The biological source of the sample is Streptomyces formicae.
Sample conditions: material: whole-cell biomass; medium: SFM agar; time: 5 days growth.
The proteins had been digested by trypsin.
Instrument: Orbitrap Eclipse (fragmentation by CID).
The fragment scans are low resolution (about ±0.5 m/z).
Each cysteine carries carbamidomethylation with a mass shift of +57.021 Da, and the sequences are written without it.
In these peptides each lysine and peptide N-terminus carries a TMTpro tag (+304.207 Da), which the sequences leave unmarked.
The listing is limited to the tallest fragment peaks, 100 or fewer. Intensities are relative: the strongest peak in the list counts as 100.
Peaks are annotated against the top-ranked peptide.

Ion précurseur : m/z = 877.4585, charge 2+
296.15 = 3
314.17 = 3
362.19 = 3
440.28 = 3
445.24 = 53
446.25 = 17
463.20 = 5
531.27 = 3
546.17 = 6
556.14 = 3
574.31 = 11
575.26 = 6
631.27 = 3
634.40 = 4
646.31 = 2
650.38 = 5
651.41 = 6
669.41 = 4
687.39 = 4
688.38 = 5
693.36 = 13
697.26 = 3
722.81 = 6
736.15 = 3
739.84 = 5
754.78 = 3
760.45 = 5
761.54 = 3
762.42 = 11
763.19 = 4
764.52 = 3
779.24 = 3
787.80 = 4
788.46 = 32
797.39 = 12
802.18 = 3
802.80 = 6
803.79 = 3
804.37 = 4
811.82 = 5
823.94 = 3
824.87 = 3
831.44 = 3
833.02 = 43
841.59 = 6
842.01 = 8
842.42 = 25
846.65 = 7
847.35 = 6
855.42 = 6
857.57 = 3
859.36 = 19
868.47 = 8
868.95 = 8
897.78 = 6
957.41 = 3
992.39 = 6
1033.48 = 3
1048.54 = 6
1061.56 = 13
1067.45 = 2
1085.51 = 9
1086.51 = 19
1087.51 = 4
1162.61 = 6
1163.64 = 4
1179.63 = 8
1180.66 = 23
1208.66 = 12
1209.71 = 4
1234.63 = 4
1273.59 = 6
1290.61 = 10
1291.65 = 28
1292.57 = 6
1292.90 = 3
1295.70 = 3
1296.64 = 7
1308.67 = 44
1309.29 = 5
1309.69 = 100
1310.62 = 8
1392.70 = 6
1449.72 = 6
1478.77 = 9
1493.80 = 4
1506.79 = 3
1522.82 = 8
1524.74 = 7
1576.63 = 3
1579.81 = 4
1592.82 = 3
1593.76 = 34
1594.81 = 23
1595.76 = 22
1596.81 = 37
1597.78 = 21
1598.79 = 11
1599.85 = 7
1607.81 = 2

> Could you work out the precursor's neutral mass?
Using (m/z − 1.00728) × 2, the mass is 1752.902 Da.

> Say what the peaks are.
693.36 is y5+; 1234.63 is y9+; 1291.65 is y10+; 646.31 is y10++; 1392.70 is y11+; 362.19 is b1+; 463.20 is b2+; 634.40 is b4+; 762.42 is b5+; 1061.56 is b7+; 1208.66 is b8+; 1522.82 is b10+; 1579.81 is b11+; 1273.59 is y10-H2O+; 445.24 is b2-H2O+; 857.57 is b6-H2O+; 1180.66 is a8+; 868.47 is precursor-H2O++; 446.25 is b2-H2O+ M+1; 1209.71 is b8+ M+1; 1292.57 is y10+ M+1

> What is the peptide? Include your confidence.
GTGNQLWFWQGR (99%)